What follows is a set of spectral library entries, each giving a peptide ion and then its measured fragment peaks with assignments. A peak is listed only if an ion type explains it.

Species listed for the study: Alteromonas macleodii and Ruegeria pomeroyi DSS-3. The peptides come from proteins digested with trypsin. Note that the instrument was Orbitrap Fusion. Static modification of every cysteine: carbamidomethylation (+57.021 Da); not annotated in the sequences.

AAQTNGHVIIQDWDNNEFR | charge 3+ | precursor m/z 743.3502
159.092 -> I=794 immonium W
175.119 -> I=773 y1
200.103 -> I=117 int(AQ)
226.119 -> I=272 y3^2+
242.150 -> I=140 int(IQ)
244.093 -> I=272 int(QD)
322.188 -> I=484 y2
410.176 -> I=138 int(TNGH)
565.277 -> I=301 y4
679.312 -> I=999 y5
779.381 -> I=523 b8
794.346 -> I=886 y6
892.463 -> I=500 b9
980.418 -> I=596 y7
1005.550 -> I=254 b10
1095.451 -> I=636 y8
1206.479 -> I=222 y9-NH3
1223.516 -> I=393 y9
1336.594 -> I=264 y10
1449.682 -> I=307 y11
How sure: 99%

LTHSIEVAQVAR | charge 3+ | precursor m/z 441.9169
158.092 -> I=145 y1-NH3
171.113 -> I=82 int(VA)
175.119 -> I=636 y1
183.112 -> I=138 int(SI-H2O)
200.102 -> I=209 int(AQ)
201.123 -> I=75 int(SI)
225.098 -> I=110 int(HS)
229.129 -> I=179 y2-NH3
239.113 -> I=154 int(TH)
246.156 -> I=427 y2
299.172 -> I=87 int(VAQ)
345.224 -> I=820 y3
352.197 -> I=170 b3
411.234 -> I=77 a4
421.218 -> I=223 b4-H2O
439.229 -> I=312 b4
455.272 -> I=136 y4-H2O
456.256 -> I=405 y4-NH3
467.225 -> I=124 int(HSIE)
473.282 -> I=999 y4
527.293 -> I=151 y5-NH3
534.304 -> I=222 b5-H2O
544.319 -> I=815 y5
643.387 -> I=179 y6
663.345 -> I=142 b6-H2O
681.354 -> I=536 b6
762.412 -> I=84 b7-H2O
780.422 -> I=183 b7
How sure: 99%

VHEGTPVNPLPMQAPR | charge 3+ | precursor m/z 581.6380
237.134 -> I=89 b2
255.145 -> I=50 y2-NH3
297.156 -> I=33 int(QAP)
311.153 -> I=45 b6^2+
311.173 -> I=37 int(PVN)
350.183 -> I=69 y6^2+
357.158 -> I=80 int(PMQ)
366.177 -> I=44 b3
417.709 -> I=54 b8^2+
428.196 -> I=50 int(PMQA)
466.235 -> I=51 b9^2+
471.267 -> I=50 y4
506.236 -> I=95 b5-H2O
524.246 -> I=214 b5
602.308 -> I=44 y5
699.359 -> I=999 y6
720.366 -> I=111 b7
816.399 -> I=44 b8-H2O
834.409 -> I=334 b8
909.496 -> I=96 y8
How sure: 99%